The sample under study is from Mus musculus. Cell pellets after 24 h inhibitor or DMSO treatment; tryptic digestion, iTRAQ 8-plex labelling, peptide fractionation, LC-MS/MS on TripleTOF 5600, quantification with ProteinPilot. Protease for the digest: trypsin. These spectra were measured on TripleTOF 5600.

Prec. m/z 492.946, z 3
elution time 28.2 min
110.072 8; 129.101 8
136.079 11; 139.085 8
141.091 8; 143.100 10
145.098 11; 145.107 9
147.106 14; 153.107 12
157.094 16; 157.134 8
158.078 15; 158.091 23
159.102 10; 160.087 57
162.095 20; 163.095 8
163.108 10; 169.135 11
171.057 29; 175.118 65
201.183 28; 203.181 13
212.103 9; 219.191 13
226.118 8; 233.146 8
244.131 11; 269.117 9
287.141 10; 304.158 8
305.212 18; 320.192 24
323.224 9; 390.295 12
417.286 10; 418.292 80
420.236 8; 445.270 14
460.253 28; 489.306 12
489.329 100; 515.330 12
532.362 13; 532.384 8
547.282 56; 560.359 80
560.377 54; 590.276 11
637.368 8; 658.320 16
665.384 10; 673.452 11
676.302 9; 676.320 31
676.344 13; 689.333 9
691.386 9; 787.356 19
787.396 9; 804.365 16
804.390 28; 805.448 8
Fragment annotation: y1-NH3 158.09; y1 175.12; y2 304.16; whole tag 305.21; a1 390.30; b1 418.29; y4 460.25; b2 489.33; a3 532.38; y5 547.28; b3 560.38; y6-H2O 658.32; b4 673.45; y6 676.32; y7-NH3 787.36; y7 804.39
Call: [iTRAQ8plex]-LAAIQESGVER (very high)
Explained intensity: 45%
Cleavages seen: 9 of 10
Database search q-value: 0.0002
From protein: Proteasome subunit beta type-6 (Psmb6, Q60692)
Location: 209-219
Species: Mus musculus